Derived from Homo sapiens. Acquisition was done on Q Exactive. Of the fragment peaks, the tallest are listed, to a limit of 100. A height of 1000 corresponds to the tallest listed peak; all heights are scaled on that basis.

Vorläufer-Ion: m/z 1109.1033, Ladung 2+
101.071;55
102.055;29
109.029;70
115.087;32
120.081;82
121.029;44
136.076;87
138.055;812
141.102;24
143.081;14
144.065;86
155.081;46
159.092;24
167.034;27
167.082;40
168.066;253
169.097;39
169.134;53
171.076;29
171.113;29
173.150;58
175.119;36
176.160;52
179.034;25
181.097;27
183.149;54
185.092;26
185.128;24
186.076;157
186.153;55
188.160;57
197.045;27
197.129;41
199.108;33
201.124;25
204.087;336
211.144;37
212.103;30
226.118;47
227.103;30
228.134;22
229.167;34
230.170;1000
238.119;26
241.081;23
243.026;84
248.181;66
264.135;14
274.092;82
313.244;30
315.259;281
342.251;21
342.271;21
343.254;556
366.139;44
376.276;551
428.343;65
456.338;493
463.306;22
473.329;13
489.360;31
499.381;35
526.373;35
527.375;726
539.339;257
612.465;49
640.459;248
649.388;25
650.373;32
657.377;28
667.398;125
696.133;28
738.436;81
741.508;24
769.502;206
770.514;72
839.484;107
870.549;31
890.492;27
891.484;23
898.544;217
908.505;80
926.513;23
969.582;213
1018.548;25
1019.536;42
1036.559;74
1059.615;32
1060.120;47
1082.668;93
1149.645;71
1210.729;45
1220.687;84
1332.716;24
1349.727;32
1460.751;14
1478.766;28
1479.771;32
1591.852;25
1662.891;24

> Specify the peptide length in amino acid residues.
14 residues long.

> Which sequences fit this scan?
(+229.16)-LLIAMPQFFMEQYK(+229.16) - 85%

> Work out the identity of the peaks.
376.276: y1 | 539.339: y2 | 667.398: y3 | 343.254: b1 | 456.338: b2 | 640.459: b4 | 649.388: y3-H2O | 650.373: y3-NH3 | 315.259: a1 | 428.343: a2 | 612.465: a4 | 101.071: imm. Q | 102.055: imm. E | 120.081: imm. F | 136.076: imm. Y | 230.170: whole tag

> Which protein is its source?
Solute carrier organic anion transporter family member 1C1 (SLCO1C1, Q9NYB5), residues 124 to 137.

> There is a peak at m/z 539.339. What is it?
m/z 539.339 corresponds to y2, i.e. the last 2 residues (YK), charge 1+.

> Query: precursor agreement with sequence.
Calculation gives m/z 1109.1144, hence an error of -10.0 ppm.